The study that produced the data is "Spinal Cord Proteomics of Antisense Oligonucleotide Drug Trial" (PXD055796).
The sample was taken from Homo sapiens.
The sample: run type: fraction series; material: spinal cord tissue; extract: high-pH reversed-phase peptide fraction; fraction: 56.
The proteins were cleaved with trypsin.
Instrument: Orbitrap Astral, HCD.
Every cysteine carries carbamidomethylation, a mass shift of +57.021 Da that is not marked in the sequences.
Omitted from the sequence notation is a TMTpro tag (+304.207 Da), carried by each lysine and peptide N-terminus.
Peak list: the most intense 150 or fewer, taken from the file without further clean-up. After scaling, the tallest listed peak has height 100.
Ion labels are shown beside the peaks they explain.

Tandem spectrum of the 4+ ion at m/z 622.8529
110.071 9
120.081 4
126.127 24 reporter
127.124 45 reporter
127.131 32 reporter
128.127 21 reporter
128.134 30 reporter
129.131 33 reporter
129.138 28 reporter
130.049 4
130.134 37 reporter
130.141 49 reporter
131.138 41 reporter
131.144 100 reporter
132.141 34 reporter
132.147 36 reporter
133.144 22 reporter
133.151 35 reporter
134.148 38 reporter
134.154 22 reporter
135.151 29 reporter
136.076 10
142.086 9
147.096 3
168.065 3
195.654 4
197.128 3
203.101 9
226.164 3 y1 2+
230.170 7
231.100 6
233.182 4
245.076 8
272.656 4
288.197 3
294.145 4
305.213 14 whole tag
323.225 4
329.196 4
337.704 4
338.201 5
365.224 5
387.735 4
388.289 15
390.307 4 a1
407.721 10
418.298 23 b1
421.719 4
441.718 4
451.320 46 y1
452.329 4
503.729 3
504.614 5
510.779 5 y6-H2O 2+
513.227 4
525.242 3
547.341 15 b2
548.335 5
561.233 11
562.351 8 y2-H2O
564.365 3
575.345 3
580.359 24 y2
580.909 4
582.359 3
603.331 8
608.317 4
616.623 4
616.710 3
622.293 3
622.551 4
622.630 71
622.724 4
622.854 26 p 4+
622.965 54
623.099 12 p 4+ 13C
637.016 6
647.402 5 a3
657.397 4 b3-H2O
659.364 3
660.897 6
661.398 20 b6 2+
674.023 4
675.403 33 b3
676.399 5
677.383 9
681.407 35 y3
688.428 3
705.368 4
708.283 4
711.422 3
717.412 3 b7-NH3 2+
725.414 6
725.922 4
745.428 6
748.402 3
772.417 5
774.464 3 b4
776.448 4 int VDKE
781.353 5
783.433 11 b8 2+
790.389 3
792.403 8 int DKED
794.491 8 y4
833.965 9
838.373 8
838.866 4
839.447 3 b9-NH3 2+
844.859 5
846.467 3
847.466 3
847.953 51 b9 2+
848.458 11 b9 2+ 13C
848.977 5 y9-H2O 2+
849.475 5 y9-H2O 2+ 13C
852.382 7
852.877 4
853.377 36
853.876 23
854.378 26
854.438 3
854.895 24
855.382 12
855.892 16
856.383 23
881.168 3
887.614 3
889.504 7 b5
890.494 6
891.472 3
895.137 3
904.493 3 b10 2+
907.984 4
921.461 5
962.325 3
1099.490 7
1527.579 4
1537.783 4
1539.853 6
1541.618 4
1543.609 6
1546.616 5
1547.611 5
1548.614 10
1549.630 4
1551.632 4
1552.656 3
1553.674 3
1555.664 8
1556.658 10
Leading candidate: IEQVDKEDEITEK, almost certain, 99%
Mods: only the fixed ones
Calculated monoisotopic mass: 2487.3890 Da
Mass error: -2.6 ppm
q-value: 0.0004
Source protein: Nucleolar protein 58 (NOP58, Q9Y2X3)
Residues: 445-457
Species: Homo sapiens
Stretches of unproven order: E7-D8